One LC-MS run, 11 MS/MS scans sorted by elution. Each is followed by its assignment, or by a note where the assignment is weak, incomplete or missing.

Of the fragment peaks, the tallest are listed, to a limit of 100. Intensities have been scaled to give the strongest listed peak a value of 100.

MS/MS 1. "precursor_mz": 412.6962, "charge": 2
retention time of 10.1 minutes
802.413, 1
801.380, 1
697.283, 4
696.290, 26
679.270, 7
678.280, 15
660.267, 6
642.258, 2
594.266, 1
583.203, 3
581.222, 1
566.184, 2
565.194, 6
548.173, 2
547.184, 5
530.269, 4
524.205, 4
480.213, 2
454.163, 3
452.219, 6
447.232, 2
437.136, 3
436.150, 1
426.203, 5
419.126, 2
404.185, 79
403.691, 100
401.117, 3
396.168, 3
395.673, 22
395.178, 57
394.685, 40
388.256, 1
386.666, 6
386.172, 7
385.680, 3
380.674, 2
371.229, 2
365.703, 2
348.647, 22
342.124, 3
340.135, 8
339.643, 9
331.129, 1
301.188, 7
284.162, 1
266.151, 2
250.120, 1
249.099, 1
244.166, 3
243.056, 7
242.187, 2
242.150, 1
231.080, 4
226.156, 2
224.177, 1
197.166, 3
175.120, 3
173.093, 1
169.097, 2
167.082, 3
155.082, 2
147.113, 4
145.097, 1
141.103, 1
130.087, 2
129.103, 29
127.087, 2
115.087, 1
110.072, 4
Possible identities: {"KLEDGPK + a calcium ion in place of two protons (+37.947 Da) (site open)": "fairly confident"}
Identified fragments:
127.087 → GP-CO internal
129.103 → y1-H2O
130.087 → y1-NH3
147.113 → y1
155.082 → GP internal
224.177 → b2-H2O
226.156 → y2-H2O
242.187 → b2
244.166 → y2
284.162 → y3-NH3
301.188 → y3
331.129 → b6-NH3(2+)
339.643 → b6(2+)
340.135 → y6-NH3(2+)
348.647 → y6(2+)
371.229 → b3
403.691 → precursor-H2O(2+)
404.185 → precursor-NH3(2+)
436.150 → y4-H2O
437.136 → y4-NH3
454.163 → y4
524.205 → b4
565.194 → y5-H2O
566.184 → y5-NH3
581.222 → b5
583.203 → y5
660.267 → b6-H2O
678.280 → b6
696.290 → y6

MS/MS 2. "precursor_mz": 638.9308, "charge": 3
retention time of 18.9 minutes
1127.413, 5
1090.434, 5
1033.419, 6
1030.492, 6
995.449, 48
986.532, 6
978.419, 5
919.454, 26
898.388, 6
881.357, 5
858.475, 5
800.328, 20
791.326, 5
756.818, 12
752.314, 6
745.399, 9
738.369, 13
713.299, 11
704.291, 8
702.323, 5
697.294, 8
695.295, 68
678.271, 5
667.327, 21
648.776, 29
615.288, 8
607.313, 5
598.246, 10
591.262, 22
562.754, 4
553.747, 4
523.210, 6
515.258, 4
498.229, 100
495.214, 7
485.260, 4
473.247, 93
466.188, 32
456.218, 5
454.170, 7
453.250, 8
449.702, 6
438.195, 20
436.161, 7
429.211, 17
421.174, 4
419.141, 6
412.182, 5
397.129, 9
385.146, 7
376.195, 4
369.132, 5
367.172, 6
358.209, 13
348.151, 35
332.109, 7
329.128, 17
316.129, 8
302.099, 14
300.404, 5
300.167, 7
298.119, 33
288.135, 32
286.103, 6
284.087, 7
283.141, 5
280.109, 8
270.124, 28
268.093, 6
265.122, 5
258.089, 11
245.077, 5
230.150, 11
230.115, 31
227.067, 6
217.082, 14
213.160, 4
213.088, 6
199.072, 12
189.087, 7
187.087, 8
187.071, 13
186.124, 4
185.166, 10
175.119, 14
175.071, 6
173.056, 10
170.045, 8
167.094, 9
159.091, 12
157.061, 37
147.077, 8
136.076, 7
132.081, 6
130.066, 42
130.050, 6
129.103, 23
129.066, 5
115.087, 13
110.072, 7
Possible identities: {"EWSSEDGEPC[+57.0215]AH[+57.0215]PNSR": "fairly confident"}
Backbone bonds with an ion: 13 of 15; Protein match: Phosphoenolpyruvate carboxykinase, cytosolic [GTP] (PCK1, P35558); Taxon: Homo sapiens
Identified fragments:
110.072 → imm H
159.091 → imm W
175.119 → y1
284.087 → EDG-H2O internal
288.135 → a2
298.119 → b2-H2O
302.099 → EDG internal
316.129 → b2
329.128 → PC[+57.0215]A internal
332.109 → SED internal
376.195 → y3
385.146 → b3-H2O
419.141 → SSED internal
449.702 → y7(2+)
456.218 → y4-NH3
473.247 → y4
498.229 → y8(2+)
523.210 → PC[+57.0215]AH[+57.0215] internal
553.747 → y9-H2O(2+)
562.754 → y9(2+)
591.262 → y10(2+)
648.776 → y11(2+)
667.327 → y5
704.291 → y12-H2O(2+)
713.299 → y12(2+)
738.369 → y6
756.818 → y13(2+)
791.326 → y14-H2O(2+)
800.328 → y14(2+)
898.388 → y7
978.419 → y8-NH3
995.449 → y8

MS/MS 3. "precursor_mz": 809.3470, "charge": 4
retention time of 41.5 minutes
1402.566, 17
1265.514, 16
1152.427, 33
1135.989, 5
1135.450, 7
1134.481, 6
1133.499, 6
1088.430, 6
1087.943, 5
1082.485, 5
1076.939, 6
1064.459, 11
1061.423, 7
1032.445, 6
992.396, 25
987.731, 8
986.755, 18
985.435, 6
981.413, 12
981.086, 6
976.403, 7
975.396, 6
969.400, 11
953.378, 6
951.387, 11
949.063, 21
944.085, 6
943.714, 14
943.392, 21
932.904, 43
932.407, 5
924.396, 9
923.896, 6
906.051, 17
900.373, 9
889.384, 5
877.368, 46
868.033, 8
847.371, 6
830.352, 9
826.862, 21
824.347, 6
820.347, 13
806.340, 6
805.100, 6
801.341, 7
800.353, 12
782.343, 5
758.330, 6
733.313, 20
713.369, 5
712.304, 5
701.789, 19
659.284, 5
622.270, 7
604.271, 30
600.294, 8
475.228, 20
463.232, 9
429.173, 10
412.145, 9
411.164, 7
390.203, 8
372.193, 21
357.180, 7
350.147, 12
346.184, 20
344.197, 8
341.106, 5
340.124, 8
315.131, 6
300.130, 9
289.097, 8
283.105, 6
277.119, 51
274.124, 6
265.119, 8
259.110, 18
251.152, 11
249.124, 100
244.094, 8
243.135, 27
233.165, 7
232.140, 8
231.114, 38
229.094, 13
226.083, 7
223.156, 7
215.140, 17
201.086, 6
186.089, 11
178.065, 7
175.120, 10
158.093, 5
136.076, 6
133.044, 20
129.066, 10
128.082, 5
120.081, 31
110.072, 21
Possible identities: {"EFLENNAELC[+57.0215]QPDHIHIC[+57.0215]DGSEEENGR with a sodium ion in place of a proton (+21.982 Da) (unlocalised)": "fairly confident"}
Protein match: Phosphoenolpyruvate carboxykinase, cytosolic [GTP] (PCK1, P35558); Taxon: Homo sapiens
Identified fragments:
110.072 → imm H
120.081 → imm F
133.044 → imm C(cam)
158.093 → y1-NH3
175.120 → y1
186.089 → NA internal
215.140 → LE-CO internal
223.156 → HI-CO internal
226.083 → EN-H2O internal
229.094 → NN internal
232.140 → y2
243.135 → LE internal
244.094 → EN internal
249.124 → a2
251.152 → HI internal
259.110 → b2-H2O
265.119 → E[+21.9819]L internal
274.124 → LC[+57.0215] internal
277.119 → b2
289.097 → C[+57.0215]Q internal
300.130 → NNA internal
346.184 → y3
350.147 → PDH internal
357.180 → LEN internal
372.193 → b3-H2O
390.203 → b3
429.173 → ENNA internal
463.232 → PDHI internal
475.228 → y4
600.294 → PDHIH internal
604.271 → y5
622.270 → y16(3+)
701.789 → y12(2+)
733.313 → y6
758.330 → y13(2+)
800.353 → b7-H2O
801.341 → b7-NH3
806.340 → y20(3+)
820.347 → y7
826.862 → y14(2+)
868.033 → y22(3+)
877.368 → y8
906.051 → y23(3+)
923.896 → y16-H2O(2+)
924.396 → y16-NH3(2+)
932.904 → y16(2+)
949.063 → y24(3+)
951.387 → b8-H2O
969.400 → b8
985.435 → b16(2+)
986.755 → y25(3+)
992.396 → y9
1064.459 → b9-H2O
1076.939 → y18(2+)
1082.485 → b9
1133.499 → y19(2+)
1152.427 → y10
1265.514 → y11
1402.566 → y12

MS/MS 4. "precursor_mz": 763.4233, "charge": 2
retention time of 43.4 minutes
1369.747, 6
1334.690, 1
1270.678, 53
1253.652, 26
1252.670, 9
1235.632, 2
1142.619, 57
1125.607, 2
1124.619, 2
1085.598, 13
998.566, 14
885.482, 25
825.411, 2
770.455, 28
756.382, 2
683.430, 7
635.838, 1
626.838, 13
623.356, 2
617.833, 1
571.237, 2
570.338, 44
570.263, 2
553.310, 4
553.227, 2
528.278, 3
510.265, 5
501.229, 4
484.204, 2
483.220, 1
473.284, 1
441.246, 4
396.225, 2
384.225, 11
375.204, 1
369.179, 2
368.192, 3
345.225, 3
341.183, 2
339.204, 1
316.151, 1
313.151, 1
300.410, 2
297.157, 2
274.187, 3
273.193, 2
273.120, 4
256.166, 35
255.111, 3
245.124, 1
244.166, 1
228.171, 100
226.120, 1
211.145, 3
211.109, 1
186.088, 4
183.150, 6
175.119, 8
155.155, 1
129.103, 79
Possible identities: {"[+57.0215]-VVQGSLDSLPQAVR": "leaning"}
Identified fragments:
129.103 → a1
175.119 → y1
183.150 → LP-CO internal
186.088 → QG internal
211.145 → LP internal
226.120 → PQ internal
228.171 → a2
255.111 → QGS-H2O internal
256.166 → b2
273.120 → QGS internal
274.187 → y2
297.157 → PQA internal
316.151 → SLD internal
339.204 → LPQ internal
345.225 → y3
384.225 → b3
396.225 → PQAV internal
441.246 → b4
473.284 → y4
510.265 → b5-H2O
528.278 → b5
553.310 → y5-NH3
570.338 → y5
623.356 → b6-H2O
626.838 → y12-H2O(2+)
635.838 → y12(2+)
770.455 → y7
825.411 → b8-H2O
885.482 → y8
998.566 → y9
1085.598 → y10
1124.619 → y11-H2O
1142.619 → y11
1235.632 → b12-NH3
1253.652 → y12-NH3
1270.678 → y12
1334.690 → b13-NH3
1369.747 → y13

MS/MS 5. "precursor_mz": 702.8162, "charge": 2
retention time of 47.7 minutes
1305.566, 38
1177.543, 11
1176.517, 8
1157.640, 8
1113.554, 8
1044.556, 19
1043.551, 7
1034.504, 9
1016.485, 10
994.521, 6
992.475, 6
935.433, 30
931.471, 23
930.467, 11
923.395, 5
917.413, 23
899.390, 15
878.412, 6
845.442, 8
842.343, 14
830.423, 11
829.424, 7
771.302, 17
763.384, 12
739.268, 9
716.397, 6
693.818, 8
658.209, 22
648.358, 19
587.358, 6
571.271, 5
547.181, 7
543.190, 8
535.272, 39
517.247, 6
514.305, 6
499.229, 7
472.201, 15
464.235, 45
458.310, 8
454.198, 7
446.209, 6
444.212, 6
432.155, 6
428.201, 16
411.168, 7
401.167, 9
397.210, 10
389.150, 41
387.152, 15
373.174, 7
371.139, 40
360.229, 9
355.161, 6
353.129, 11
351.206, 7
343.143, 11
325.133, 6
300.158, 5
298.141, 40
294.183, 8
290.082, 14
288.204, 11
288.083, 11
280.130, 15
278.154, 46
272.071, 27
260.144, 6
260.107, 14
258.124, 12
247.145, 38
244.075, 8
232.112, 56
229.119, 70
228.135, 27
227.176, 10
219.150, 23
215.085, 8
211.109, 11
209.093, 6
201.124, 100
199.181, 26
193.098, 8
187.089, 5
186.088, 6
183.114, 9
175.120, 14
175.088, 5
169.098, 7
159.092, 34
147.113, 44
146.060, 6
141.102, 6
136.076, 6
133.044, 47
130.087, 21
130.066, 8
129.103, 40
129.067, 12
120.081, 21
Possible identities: unknown

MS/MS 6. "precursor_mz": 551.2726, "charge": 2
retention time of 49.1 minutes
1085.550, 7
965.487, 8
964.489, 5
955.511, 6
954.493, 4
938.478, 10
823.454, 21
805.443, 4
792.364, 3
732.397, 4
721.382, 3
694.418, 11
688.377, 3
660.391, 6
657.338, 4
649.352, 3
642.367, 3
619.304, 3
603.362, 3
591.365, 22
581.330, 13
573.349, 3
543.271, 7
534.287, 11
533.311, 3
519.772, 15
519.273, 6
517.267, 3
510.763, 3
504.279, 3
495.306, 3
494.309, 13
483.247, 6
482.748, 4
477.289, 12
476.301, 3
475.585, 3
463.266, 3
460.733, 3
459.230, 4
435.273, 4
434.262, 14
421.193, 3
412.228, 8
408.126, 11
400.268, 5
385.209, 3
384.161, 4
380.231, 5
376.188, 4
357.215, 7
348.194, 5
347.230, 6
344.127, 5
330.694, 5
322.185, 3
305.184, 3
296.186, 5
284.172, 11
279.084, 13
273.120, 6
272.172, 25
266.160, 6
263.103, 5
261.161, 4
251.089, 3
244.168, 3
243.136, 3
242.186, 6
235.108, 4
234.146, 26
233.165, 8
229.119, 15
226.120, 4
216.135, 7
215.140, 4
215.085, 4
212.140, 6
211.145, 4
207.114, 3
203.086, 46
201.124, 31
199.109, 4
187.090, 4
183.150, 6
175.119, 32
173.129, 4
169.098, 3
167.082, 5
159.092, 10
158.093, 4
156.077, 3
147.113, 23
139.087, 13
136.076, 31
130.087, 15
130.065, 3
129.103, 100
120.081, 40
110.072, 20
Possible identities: {"M[+15.9949]MELFSISK": "fairly confident", "MM[+15.9949]ELFSISK": "doubtful"}
Backbone bonds with an ion: 8 of 8; Protein match: Phosphoenolpyruvate carboxykinase, cytosolic [GTP] (PCK1, P35558); Taxon: Homo sapiens
Identified fragments for the first candidate:
120.081 → imm F
129.103 → y1-H2O
130.087 → y1-NH3
147.113 → y1
215.085 → b2-CH4SO
216.135 → y2-H2O
234.146 → y2
251.089 → a2
279.084 → b2
344.127 → b3-CH4SO
347.230 → y3
348.194 → LFS internal
408.126 → b3
412.228 → y7(2+)
434.262 → y4
519.273 → precursor-CH4SO(2+)
581.330 → y5
694.418 → y6
805.443 → y7-H2O
823.454 → y7
954.493 → y8

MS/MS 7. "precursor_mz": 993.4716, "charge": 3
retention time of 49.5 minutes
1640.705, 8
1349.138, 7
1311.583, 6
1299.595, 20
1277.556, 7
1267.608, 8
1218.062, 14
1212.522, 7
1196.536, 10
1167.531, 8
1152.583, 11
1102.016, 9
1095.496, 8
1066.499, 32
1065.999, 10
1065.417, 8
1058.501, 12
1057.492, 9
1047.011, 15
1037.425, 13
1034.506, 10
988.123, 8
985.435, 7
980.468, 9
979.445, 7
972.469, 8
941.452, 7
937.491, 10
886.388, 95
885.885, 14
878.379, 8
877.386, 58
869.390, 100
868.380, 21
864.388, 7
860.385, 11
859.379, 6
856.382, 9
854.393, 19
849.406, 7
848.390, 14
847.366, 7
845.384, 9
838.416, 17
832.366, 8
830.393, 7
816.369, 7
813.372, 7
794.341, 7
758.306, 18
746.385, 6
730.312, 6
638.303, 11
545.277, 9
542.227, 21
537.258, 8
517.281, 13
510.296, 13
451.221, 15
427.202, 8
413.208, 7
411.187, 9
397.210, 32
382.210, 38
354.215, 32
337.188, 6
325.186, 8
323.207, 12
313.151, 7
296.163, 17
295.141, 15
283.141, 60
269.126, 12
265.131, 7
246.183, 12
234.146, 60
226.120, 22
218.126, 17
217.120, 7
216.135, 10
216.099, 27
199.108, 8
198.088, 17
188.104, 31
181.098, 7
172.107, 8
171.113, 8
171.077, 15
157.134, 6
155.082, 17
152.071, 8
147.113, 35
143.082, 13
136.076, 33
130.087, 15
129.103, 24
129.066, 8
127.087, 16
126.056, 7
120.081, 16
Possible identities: {"GPQVYTMAPPKEEM[+15.9949]TQSQVSITC[+57.0215]MVK and a sodium ion in place of a proton (+21.982 Da), position not fixed by the fragments": "leaning", "GPQVYTMAP[+15.9949]PKEEMTQSQVSITC[+57.0215]MVK with a sodium ion in place of a proton (+21.982 Da); the site is not settled": "doubtful", "GPQVYTMAPP[+15.9949]KEEMTQSQVSITC[+57.0215]MVK with a sodium ion in place of a proton (+21.982 Da); the site is not settled": "doubtful"}
Identified fragments for the first candidate:
127.087 → a2
129.103 → y1-H2O
130.087 → y1-NH3
136.076 → imm Y
147.113 → y1
155.082 → b2
246.183 → y2
265.131 → b3-H2O
269.126 → y4(2+)
283.141 → b3
323.207 → PPK internal
325.186 → PQV internal
354.215 → a4
382.210 → b4
517.281 → a5
537.258 → y4
545.277 → b5
638.303 → y5
830.393 → b8-H2O
838.416 → y7
848.390 → b8
937.491 → y8
1057.492 → y18-NH3(2+)
1065.999 → y18(2+)
1152.583 → y10

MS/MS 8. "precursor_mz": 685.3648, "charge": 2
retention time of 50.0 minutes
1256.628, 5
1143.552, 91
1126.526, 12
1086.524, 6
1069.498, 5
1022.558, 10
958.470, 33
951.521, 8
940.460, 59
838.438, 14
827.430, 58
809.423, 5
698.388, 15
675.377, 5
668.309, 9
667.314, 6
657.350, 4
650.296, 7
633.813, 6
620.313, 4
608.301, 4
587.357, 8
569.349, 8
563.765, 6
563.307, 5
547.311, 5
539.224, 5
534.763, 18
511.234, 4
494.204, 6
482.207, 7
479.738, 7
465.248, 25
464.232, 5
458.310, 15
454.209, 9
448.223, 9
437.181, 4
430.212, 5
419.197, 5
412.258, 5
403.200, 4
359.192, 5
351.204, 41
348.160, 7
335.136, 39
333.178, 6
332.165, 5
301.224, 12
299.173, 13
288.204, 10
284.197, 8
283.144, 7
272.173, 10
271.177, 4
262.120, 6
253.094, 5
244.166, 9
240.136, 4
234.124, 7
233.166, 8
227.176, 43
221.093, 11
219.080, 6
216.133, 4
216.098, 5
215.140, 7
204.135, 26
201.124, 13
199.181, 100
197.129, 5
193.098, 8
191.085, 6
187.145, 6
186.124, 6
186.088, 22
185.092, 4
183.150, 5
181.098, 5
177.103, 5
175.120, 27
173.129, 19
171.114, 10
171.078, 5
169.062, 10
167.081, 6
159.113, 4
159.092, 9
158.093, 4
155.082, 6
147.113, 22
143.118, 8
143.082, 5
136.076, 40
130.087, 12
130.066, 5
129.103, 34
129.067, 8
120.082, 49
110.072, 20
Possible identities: {"LLGQMEE[-18.0106]EGILR": "leaning", "LLGQMEEE[-18.0106]GILR": "doubtful", "LLGQME[-18.0106]EEGILR": "doubtful"}
Protein match: Phosphoenolpyruvate carboxykinase, cytosolic [GTP] (PCK1, P35558); Taxon: Homo sapiens
Identified fragments for the first candidate:
143.118 → LG-CO internal
158.093 → y1-NH3
171.114 → LG internal
175.120 → y1
186.088 → GQ internal
199.181 → a2
227.176 → b2
271.177 → y2-NH3
284.197 → b3
288.204 → y2
299.173 → LGQ internal
412.258 → b4
430.212 → LGQM internal
458.310 → y4
479.738 → y8(2+)
534.763 → y9-H2O(2+)
563.765 → y10-NH3(2+)
569.349 → y5-H2O
587.357 → y5
620.313 → y11-NH3(2+)
698.388 → y6
809.423 → y7-H2O
827.430 → y7
940.460 → y8-H2O
958.470 → y8
1069.498 → y9-NH3
1086.524 → y9
1126.526 → y10-NH3
1143.552 → y10
1256.628 → y11

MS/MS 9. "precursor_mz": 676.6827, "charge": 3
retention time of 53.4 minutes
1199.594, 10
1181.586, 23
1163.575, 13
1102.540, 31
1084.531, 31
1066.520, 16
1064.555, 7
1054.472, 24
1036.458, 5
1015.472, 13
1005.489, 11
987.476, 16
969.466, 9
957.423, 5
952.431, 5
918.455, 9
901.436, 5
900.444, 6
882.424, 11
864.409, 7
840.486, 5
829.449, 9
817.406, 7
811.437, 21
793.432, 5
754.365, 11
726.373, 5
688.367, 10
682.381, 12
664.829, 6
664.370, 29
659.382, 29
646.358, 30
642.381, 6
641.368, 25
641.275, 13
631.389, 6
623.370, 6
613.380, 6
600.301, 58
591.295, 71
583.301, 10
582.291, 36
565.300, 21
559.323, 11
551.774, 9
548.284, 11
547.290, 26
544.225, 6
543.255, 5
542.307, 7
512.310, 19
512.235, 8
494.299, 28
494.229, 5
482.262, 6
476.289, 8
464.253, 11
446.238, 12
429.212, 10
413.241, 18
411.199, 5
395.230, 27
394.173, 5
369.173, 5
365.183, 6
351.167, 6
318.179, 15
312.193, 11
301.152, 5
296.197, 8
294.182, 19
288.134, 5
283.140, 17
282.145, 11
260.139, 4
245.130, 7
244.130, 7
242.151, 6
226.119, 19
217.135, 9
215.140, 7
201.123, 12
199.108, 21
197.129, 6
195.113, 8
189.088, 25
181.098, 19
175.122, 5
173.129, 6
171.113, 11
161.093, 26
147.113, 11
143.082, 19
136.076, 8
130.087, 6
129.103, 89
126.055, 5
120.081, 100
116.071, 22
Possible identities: {"STPT[-18.0106]LTVFPPSTEELQGNK": "leaning", "S[-18.0106]TPTLTVFPPSTEELQGNK": "doubtful"}
Identified fragments for the first candidate:
120.081 → imm F
129.103 → y1-H2O
130.087 → y1-NH3
147.113 → y1
161.093 → a2
171.113 → TP-CO internal
173.129 → TV-CO internal
181.098 → PT[-18.0106] internal
189.088 → b2
195.113 → PP internal
197.129 → T[-18.0106]L internal
199.108 → TP internal
201.123 → TV internal
215.140 → LT internal
217.135 → FP-CO internal
242.151 → LQ internal
244.130 → y2-NH3
245.130 → FP internal
282.145 → TPT[-18.0106] internal
294.182 → PT[-18.0106]L internal
301.152 → y3-NH3
318.179 → y3
351.167 → b4-H2O
395.230 → TPT[-18.0106]L internal
429.212 → y4-NH3
446.238 → y4
464.253 → b5-H2O
482.262 → b5
494.299 → PT[-18.0106]LTV internal
512.235 → PPSTE internal
543.255 → y10-NH3(2+)
544.225 → PSTEE internal
551.774 → y10(2+)
559.323 → y5
565.300 → b6-H2O
591.295 → y11-H2O(2+)
600.301 → y11(2+)
641.275 → PPSTEE internal
641.368 → PT[-18.0106]LTVF internal
664.370 → b7-H2O
664.829 → y12-H2O(2+)
682.381 → b7
688.367 → y6
811.437 → b8-H2O
817.406 → y7
829.449 → b8
900.444 → y8-H2O
901.436 → y8-NH3
918.455 → y8
987.476 → y9-H2O
1005.489 → y9
1084.531 → y10-H2O
1102.540 → y10
1181.586 → y11-H2O
1199.594 → y11

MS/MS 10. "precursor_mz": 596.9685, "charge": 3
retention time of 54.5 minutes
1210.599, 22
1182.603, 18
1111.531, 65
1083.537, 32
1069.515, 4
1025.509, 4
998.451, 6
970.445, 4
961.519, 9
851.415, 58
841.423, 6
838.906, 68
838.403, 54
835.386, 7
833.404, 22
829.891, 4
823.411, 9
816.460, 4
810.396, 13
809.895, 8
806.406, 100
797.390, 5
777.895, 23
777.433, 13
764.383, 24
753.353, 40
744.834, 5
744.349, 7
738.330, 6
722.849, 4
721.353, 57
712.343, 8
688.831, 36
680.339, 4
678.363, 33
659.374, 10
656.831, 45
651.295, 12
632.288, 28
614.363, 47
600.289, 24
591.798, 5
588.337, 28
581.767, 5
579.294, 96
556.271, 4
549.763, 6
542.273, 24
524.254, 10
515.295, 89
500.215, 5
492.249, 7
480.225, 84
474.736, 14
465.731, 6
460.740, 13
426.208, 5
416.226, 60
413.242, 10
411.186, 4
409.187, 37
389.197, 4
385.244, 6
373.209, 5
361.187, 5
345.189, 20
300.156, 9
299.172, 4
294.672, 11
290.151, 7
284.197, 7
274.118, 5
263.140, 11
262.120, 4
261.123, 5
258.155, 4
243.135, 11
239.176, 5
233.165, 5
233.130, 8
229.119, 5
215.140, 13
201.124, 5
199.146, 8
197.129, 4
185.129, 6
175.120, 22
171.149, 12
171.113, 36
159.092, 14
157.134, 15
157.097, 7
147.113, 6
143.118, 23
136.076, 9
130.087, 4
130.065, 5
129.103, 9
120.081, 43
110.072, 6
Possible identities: {"IGIELTDSPYVVASM[+15.9949]R plus a sodium ion in place of a proton (+21.982 Da), site not determined": "fairly confident"}
Protein match: Phosphoenolpyruvate carboxykinase, cytosolic [GTP] (PCK1, P35558); Taxon: Homo sapiens
Identified fragments:
136.076 → imm Y
143.118 → a2
171.113 → b2
171.149 → VV-CO internal
175.120 → y1
197.129 → LT-H2O internal
199.146 → VV internal
215.140 → LT internal
233.130 → PY-CO internal
243.135 → IE internal
258.155 → y2-CH4SO
261.123 → PY internal
263.140 → YV internal
284.197 → b3
290.151 → y5(2+)
300.156 → GIE internal
345.189 → y3-CH4SO
385.244 → a4
409.187 → y3
413.242 → b4
416.226 → y4-CH4SO
460.740 → y8-H2O(2+)
480.225 → y4
515.295 → y5-CH4SO
549.763 → y10-CH4SO(2+)
579.294 → y5
581.767 → y10(2+)
600.289 → y11-CH4SO(2+)
614.363 → y6-CH4SO
632.288 → y11(2+)
656.831 → y12-CH4SO(2+)
678.363 → y6
688.831 → y12(2+)
721.353 → y13-CH4SO(2+)
744.349 → y13-H2O(2+)
744.834 → y13-NH3(2+)
753.353 → y13(2+)
764.383 → b7
777.433 → y7-CH4SO
777.895 → y14-CH4SO(2+)
806.406 → y15-CH4SO(2+)
809.895 → y14(2+)
810.396 → y14(2+) 13C
823.411 → y7-H2O
829.891 → y15-NH3(2+)
833.404 → b8-H2O
838.403 → y15(2+)
838.906 → y15(2+) 13C
841.423 → y7
851.415 → b8
961.519 → y9-CH4SO
1025.509 → y9
1083.537 → a10
1111.531 → b10
1182.603 → a11
1210.599 → b11

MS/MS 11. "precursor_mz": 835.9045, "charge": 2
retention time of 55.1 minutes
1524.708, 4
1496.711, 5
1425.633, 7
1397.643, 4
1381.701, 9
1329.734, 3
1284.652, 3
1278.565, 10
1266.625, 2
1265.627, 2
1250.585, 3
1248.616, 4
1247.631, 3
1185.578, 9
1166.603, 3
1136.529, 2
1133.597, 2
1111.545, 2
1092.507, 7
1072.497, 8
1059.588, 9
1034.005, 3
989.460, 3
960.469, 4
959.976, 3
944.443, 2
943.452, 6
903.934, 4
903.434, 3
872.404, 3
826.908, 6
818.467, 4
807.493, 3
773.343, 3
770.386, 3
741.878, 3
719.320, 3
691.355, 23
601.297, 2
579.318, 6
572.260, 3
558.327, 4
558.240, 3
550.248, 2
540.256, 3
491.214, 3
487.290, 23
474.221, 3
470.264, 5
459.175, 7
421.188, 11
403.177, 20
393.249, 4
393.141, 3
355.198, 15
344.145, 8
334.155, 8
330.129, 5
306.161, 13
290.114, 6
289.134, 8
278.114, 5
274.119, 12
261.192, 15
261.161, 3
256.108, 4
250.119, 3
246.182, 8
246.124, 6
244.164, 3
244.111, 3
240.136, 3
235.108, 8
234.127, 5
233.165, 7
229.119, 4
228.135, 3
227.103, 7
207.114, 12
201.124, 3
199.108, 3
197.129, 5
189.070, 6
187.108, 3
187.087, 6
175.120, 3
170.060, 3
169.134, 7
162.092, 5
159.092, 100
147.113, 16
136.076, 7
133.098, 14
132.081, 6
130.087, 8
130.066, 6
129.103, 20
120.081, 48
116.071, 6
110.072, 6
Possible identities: {"MGTPVLEAVGDGEFVK, carrying a sodium ion in place of a proton (+21.982 Da) at an undetermined site": "fairly confident"}
Protein match: Phosphoenolpyruvate carboxykinase, cytosolic [GTP] (PCK1, P35558); Taxon: Homo sapiens
Identified fragments:
120.081 → imm F
129.103 → y1-H2O
130.087 → y1-NH3
147.113 → y1
189.070 → b2
228.135 → AVG internal
246.182 → y2
290.114 → b3
355.198 → GTPV internal
393.249 → y3
579.318 → y5
691.355 → y13(2+)
741.878 → y14(2+)
770.386 → y15(2+)
773.343 → y7
826.908 → precursor-H2O(2+)
872.404 → y8
943.452 → y9
1072.497 → y10
1092.507 → b11
1185.578 → y11
1266.625 → y12-H2O
1278.565 → b13
1284.652 → y12
1381.701 → y13
1397.643 → a14
1425.633 → b14
1496.711 → a15
1524.708 → b15

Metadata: The sample was sourced from Homo sapiens. Enzyme: trypsin. MS/MS on Q Exactive, fragmentation by HCD.